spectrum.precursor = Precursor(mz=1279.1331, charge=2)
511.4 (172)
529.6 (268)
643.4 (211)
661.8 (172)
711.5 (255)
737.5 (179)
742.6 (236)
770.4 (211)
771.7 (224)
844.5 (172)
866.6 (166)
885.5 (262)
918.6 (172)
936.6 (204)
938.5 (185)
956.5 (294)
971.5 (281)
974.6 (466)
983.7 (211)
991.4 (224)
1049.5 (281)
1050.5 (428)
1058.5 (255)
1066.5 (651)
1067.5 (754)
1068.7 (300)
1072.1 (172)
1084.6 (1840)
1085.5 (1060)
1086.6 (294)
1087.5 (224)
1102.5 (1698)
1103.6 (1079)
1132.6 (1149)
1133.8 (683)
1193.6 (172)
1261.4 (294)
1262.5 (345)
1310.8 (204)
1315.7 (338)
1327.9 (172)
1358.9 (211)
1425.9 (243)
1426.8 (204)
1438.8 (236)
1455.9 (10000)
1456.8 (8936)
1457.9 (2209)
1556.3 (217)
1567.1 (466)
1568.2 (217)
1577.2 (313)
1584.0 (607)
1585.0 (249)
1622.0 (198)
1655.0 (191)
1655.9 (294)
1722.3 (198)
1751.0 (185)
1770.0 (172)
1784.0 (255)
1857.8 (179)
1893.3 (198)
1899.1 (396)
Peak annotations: {"737.5": "y7", "936.6": "y9", "1132.6": "y11", "1358.9": "y13", "1455.9": "y14", "1584.0": "y15", "974.6": "b9", "1102.5": "b10", "1425.9": "b13", "1438.8": "y14-17", "511.4": "b5-18", "643.4": "b6-17", "770.4": "b7-18", "956.5": "b9-18", "1084.6": "b10-18", "1103.6": "b10 iso1", "1133.8": "y11 iso1", "1426.8": "b13 iso1", "1456.8": "y14 iso1", "1585.0": "y15 iso1"}
Candidate peptides:
1. ITTVNMQDAQPPEPVQAAFSDAVK 90%
PTMs: none
Chemical formula: C111H177N29O38S
Precursor mass error: -0.5 ppm
Cleavages seen: 6 of 23
Measured neutral mass: 2556.252 Da
Stretches of unproven order: I1-A9, P12-E13, P14-V15, Q16-A17, A18-K24

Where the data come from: Organisms in this study: Bathymodiolus thermophilus and Bathymodiolus azoricus. The digest was prepared with trypsin. Low-resolution MS/MS; allow 0.5 m/z on fragment masses.